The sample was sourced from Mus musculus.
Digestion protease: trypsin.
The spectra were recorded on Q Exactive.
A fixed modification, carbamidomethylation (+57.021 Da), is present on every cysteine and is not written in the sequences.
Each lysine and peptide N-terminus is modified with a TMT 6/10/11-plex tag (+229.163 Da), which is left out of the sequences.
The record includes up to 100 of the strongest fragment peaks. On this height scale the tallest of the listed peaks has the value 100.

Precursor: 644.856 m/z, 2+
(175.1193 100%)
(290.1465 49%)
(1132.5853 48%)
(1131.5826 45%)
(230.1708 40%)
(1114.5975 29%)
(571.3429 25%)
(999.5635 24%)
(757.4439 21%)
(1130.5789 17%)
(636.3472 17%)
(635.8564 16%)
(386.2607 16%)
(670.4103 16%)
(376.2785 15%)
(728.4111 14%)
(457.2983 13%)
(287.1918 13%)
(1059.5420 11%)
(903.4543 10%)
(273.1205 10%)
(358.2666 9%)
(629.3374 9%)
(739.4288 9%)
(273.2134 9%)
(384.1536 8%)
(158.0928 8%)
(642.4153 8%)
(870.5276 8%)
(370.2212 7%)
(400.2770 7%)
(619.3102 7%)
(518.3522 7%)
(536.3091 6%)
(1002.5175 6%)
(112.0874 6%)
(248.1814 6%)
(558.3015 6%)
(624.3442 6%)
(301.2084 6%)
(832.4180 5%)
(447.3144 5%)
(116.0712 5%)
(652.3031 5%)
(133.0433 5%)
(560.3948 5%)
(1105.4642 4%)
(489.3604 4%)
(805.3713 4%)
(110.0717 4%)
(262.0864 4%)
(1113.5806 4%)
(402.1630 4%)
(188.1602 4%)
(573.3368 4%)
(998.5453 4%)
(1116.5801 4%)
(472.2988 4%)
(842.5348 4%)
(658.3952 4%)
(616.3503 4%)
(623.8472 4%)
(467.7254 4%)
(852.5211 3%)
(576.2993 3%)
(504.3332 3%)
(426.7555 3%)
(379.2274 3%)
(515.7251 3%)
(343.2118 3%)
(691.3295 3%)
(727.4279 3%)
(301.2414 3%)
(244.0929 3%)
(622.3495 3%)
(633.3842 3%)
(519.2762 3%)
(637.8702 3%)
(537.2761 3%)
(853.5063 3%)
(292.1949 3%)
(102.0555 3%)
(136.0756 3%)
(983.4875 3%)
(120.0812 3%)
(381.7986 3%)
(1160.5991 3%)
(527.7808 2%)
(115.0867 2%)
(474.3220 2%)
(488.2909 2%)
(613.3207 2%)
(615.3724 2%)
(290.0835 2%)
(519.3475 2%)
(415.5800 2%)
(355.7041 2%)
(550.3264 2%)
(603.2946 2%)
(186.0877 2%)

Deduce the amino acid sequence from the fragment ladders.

The precursor ion at m/z 644.856 carries charge 2+, so its neutral mass is 1287.697 Da.

y series, reading in from the C-terminus, initial value water plus a proton (19.018):
y1 175.1193: +156.1015 = R
y2 290.1465: +115.0272 = D
y ion 619.3102: +329.1637 = an unread stretch
y ion 832.4180: +213.1078 = possibly G + R, or N + V
y ion 903.4543: +71.0363 = A
y ion 1002.5175: +99.0632 = V
From the final y ion to the whole peptide (MH+): 286.19 = G with the terminal +229.16

Stepping through the b ions from the N-terminus, beginning from a proton (1.007):
b1 287.1918: +286.1845 = G with the terminal +229.16
b2 386.2607: +99.0689 = V
b3 457.2983: +71.0376 = A
b4 571.3429: +114.0446 = N
b5 670.4103: +99.0674 = V
b6 757.4439: +87.0336 = S
b7 870.5276: +113.0837 = L/I
b8 999.5635: +129.0359 = E
b9 1114.5975: +115.0340 = D
Delta mass, final b ion to full peptide (MH+ minus water): 156.10 = R

The matching sequence is GVANVSIEDR, which has a calculated mass of 1287.699 Da. Note that the steps do not separate L from I.

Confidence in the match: 99%
Assigned peaks:
102.0555  E immonium
112.0874  R-NH3 immonium
158.0928  y1-NH3
175.1193  y1
186.0877  AN internal
230.1708  cleaved tag
273.1205  y2-NH3
287.1918  b1
290.1465  y2
358.2666  a2
386.2607  b2
402.1630  y3-NH3
457.2983  b3
571.3429  b4
619.3102  y5
635.8564  precursor-H2O^2
636.3472  precursor-NH3^2
642.4153  a5
670.4103  b5
739.4288  b6-H2O
757.4439  b6
832.4180  y7
842.5348  a7
852.5211  b7-H2O
853.5063  b7-NH3
870.5276  b7
903.4543  y8
999.5635  b8
1002.5175  y9
1114.5975  b9